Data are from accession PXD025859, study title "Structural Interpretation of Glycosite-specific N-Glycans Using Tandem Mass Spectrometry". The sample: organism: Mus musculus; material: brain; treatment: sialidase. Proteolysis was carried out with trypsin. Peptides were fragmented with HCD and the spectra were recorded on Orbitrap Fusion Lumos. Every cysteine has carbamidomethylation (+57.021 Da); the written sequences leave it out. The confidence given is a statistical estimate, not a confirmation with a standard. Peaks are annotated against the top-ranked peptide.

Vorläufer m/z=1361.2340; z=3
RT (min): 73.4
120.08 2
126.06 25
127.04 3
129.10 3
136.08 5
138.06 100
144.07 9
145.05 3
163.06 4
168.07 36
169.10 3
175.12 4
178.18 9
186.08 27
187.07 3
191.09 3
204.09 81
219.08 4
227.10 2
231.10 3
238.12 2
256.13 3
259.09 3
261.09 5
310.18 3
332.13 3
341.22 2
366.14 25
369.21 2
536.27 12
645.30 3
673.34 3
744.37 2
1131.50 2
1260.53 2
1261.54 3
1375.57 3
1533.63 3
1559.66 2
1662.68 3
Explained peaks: y2 (310.18) | y4 (536.27) | y5 (673.34) | y6 (744.37) | y9 (1131.50) | y10 (1260.53) | y11 (1375.57) | y13 (1533.63) | y14 (1662.68) | b2 (219.08) | y1-H2O (129.10) | a2 (191.09) | imm(Y) (136.08) | y10 isotope (1261.54)
Rank 1: SMMEAGESAAPASILEDDNEEEIESADQ(deam)EEEAHPEYK
Reliability: 90%
Chemical formula: C167H253N41O74S2 | Precursor mass error: +1.6 ppm | Matched intensity: 12% | Backbone bonds with an ion: 10 of 36 | Protein match: 1-phosphatidylinositol 4,5-bisphosphate phosphodiesterase (Plcb4, Q91UZ1) | Residues: 479-515 | Organism: Mus musculus | Observed mass: 4080.680 Da | Order taken from the database: S1-M2, M3-I23, S25-A26, P34-E35, Y36-K37